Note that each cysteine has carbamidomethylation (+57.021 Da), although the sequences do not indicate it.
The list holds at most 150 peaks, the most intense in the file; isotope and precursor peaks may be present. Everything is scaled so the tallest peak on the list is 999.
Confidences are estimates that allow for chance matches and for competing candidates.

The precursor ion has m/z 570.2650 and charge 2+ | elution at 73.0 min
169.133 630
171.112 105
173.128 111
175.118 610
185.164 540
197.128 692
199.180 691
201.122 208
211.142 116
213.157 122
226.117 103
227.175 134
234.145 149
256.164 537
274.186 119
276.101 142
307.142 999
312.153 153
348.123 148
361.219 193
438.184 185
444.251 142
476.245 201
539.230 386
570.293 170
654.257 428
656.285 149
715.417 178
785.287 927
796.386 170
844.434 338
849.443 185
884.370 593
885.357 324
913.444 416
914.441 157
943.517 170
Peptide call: AAIVMDTMCK (confidence 0.99)
PTMs: only the fixed ones; Mass error: -2.7 ppm; Matched intensity: 36%; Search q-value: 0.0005; Observed mass: 1138.515 Da; Residues the ladder does not order: A1-I3, C9-K10
Ions assigned: y2 307.142 | y3 438.184 | y4 539.230 | y5 654.257 | y6 785.287 | y7 884.370 | b3 256.164 | int MDT 348.123

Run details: Sample details: organism: marine phytoplankton community (marine metagenome); material: seawater particulate biomass on GFF filter; setting: coastal Antarctic surface ocean, shipboard incubation. Protease: trypsin. Acquisition was done on Orbitrap Fusion.